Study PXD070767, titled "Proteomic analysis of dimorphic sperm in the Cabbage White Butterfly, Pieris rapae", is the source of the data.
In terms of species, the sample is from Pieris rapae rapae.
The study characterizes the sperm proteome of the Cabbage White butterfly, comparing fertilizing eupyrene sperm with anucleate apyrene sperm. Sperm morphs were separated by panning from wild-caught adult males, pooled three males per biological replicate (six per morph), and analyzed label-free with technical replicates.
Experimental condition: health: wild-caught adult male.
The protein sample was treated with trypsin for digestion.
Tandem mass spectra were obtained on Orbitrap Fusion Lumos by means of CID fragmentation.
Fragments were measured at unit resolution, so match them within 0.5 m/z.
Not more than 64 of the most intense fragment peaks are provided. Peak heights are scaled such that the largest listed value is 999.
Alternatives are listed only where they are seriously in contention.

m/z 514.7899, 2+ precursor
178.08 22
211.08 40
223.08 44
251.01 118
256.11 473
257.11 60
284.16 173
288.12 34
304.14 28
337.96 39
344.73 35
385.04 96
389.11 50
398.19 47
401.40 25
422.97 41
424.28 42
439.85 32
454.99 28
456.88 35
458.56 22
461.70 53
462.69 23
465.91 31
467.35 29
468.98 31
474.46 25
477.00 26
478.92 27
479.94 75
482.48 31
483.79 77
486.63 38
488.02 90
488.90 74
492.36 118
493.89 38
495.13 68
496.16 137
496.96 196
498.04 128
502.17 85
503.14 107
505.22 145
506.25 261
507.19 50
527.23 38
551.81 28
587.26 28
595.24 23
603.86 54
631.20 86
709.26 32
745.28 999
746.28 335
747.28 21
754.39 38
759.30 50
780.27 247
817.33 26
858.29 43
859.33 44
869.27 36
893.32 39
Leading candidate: [Carbamidomethyl]-IINELNAGK (moderate)
Peak assignments: 256.11 is a2; 284.16 is b2; 389.11 is y4; 398.19 is b3; 502.17 is y5; 527.23 is b4; 631.20 is y6; 745.28 is y7; 746.28 is y7 M+1; 754.39 is b6; 858.29 is y8